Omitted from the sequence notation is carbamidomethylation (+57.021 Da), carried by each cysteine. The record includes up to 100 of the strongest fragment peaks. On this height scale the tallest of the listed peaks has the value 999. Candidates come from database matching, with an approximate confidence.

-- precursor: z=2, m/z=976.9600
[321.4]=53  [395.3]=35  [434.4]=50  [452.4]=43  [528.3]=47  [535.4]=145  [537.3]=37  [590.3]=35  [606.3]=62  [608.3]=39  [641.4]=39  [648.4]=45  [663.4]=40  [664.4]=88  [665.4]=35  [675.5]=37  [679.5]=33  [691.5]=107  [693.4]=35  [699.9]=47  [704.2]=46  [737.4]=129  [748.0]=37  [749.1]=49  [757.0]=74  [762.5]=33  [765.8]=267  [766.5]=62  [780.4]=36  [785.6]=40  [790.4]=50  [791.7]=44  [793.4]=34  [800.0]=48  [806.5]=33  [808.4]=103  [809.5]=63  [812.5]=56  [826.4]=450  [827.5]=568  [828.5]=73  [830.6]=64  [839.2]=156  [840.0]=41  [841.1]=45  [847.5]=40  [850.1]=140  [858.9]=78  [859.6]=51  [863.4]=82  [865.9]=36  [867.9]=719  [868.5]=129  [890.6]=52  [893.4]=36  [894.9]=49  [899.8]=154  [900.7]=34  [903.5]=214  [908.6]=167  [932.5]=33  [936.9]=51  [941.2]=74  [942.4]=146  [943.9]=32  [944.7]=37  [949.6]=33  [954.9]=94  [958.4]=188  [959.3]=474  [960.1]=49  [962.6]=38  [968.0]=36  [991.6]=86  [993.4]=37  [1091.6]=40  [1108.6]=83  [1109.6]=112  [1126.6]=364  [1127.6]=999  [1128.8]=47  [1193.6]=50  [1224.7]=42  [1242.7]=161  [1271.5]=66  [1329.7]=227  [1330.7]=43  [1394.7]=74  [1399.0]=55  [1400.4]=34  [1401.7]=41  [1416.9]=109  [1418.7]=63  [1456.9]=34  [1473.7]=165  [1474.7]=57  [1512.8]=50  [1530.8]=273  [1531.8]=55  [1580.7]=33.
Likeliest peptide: FAGFGGSSDGQDYETIR(+10.01)K(+8.01), secure
Modifications: a heavy SILAC label on R17 and a heavy SILAC label on K18; Formula: C72[13C]12H123N17[15N]6O30; Calculated monoisotopic mass: 1951.9031 Da; Precursor error: +1.2 ppm; Explained intensity: 60%; Bond coverage: 14 of 17; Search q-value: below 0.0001; Taxon: Staphylococcus aureus; Neutral mass: 1951.905 Da; Residues whose order the peaks leave open: G3-F4, G10-Q11, R17-K18
Labelled peaks:
y2 321.4
a4 395.3
y3 434.4
a5 452.4
y4 535.4
b6 537.3
b7-H2O 606.3
y5 664.4
b8-H2O 693.4
y13^2 737.4
y14^2 765.8
b9-H2O 808.4
b9 826.4
y6 827.5
y6 M+1 828.5
y16^2 867.9
y17^2 903.5
y7 942.4
b11-H2O 993.4
b12-H2O 1108.6
y9-H2O 1109.6
b12 1126.6
y9 1127.6
y9 M+1 1128.8
y10-H2O 1224.7
y10 1242.7
b13-H2O 1271.5
y11 1329.7
y11 M+1 1330.7
y12 1416.9
b14 1418.7
y13 1473.7
y13 M+1 1474.7
y14-H2O 1512.8
y14 1530.8
y14 M+1 1531.8

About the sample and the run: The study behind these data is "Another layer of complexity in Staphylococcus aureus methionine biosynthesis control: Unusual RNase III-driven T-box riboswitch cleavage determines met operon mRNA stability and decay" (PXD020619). Sample source (organism): Staphylococcus aureus subsp. aureus str. Newman. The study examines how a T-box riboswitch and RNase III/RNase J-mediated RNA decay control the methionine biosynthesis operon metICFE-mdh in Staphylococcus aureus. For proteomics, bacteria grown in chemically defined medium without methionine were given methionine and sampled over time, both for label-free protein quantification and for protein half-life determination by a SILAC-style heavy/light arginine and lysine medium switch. Digestion was done with trypsin. Peptide fragmentation: CID. The fragment scans are low resolution (about ±0.5 m/z).